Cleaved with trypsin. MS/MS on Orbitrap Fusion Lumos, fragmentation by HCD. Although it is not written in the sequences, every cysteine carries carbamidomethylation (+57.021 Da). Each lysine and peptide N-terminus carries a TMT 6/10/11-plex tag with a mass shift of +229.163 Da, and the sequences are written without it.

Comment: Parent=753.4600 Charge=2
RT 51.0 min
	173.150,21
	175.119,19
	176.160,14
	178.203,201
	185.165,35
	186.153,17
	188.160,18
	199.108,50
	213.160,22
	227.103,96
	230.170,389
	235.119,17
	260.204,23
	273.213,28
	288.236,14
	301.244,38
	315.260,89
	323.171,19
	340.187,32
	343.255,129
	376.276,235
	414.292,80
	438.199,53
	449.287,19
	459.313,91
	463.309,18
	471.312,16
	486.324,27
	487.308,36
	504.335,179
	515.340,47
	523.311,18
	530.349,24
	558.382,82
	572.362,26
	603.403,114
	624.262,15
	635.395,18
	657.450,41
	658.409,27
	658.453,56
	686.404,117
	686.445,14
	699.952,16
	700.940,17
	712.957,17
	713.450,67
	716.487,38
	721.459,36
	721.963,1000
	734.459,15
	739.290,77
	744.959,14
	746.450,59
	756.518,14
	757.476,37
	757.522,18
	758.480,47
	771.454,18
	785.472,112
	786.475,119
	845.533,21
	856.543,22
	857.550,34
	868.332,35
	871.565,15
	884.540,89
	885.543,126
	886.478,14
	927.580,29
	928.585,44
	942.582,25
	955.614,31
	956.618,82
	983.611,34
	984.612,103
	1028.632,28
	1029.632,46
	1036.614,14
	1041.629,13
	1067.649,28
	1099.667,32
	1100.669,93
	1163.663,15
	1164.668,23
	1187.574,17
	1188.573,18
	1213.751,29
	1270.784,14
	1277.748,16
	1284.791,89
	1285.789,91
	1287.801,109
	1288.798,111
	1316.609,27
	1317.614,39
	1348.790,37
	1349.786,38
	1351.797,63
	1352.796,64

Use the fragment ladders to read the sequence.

Precursor: m/z 753.4600; charge: 2+; neutral mass: 1504.905 Da.

y ions read from the C-terminal end; the starting point is water plus a proton (19.018):
y1 376.276: +357.258 = K(+229.16)
y2 523.311: +147.035 = M(+15.99)
y(n) 1163.663: +640.352 = a stretch that the mass alone does not identify
Step from the final y ion to the whole peptide (MH+): 342.25 = L/I with the terminal +229.16

b series, reading in from the N-terminus, initial value a proton (1.007):
b1 343.255: +342.248 = L/I with the terminal +229.16
b2 414.292: +71.037 = A
b3 515.340: +101.048 = T
b4 572.362: +57.022 = G
b5 686.404: +114.042 = N
b6 785.472: +99.068 = V
b7 884.540: +99.068 = V
b8 983.611: +99.071 = V
Whole peptide (MH+, less water) minus the last b ion: 504.29 = perhaps K(+229.16) + M(+15.99) (order unknown)

The match is the peptide LATGNVVVM(+15.99)K. Its calculated mass is 1504.905 Da. The steps do not tell L from I, so the letters chosen there are not shown by the ladders.

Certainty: very high
Interpreted peaks:
ion	m/z
intact tag	230.17
a_1	315.26
b_1	343.26
y_1	376.28
b_2	414.29
y_2-CH4SO	459.31
b_3	515.34
y_2	523.31
y_3-CH4SO	558.38
b_4	572.36
y_4-CH4SO	657.45
a_5	658.41
b_5	686.40
precursor-CH4SO^2	721.46
y_5-CH4SO	756.52
a_6	757.48
b_6	785.47
a_7	856.54
b_7	884.54
y_7-CH4SO	927.58
a_8	955.61
b_8	983.61
y_8-CH4SO	1028.63
y_9-CH4SO	1099.67
y_9	1163.66